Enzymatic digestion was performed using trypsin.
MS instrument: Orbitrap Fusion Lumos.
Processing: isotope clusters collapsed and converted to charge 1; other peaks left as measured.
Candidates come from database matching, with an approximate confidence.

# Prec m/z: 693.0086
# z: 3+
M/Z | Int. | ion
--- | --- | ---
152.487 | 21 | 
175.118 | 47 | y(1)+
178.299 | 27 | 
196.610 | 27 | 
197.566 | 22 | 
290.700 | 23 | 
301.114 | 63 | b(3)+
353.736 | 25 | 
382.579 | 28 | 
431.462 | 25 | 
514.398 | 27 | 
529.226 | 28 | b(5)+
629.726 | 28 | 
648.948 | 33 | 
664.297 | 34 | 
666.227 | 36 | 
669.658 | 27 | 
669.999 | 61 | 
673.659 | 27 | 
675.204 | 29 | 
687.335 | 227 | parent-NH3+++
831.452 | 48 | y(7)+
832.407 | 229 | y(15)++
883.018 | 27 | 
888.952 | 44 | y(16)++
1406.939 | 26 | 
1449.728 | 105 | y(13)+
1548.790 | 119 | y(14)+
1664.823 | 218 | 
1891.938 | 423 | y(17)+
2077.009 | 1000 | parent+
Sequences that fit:
1) ANDIDVPAALIDSEIDVLR + a calcium ion in place of two protons (+37.947 Da) (site open) [toss-up, 40%]
Observed mass: 2076.004 Da